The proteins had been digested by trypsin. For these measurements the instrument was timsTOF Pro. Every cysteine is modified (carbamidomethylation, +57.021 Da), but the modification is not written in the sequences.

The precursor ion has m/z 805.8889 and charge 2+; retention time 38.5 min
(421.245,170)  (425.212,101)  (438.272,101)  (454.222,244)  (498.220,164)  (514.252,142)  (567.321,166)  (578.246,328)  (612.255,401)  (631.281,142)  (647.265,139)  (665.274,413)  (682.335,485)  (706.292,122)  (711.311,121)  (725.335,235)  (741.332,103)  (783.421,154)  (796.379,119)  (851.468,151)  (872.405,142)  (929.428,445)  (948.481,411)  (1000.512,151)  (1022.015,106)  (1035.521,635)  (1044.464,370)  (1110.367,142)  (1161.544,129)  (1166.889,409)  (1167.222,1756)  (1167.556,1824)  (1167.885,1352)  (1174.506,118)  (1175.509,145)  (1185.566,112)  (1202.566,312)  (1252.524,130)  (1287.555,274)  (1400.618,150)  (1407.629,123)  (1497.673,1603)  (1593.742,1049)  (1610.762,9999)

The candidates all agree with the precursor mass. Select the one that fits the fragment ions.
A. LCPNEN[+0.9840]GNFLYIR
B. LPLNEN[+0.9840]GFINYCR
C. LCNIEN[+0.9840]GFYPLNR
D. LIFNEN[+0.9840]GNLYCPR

Option B. A count of matched b and y ions gives 1 for A, 12 for B, 1 for C and 1 for D.

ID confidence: 0.99
Peaks accounted for: 498.22: y3; 612.26: y4; 725.34: y5; 872.41: y6; 929.43: y7; 1044.46: y8; 1287.56: y10; 1400.62: y11; 1497.67: y12; 438.27: b4; 567.32: b5; 682.34: b6; 578.25: y9-H2O++; 421.25: b4-NH3; 1610.76: parent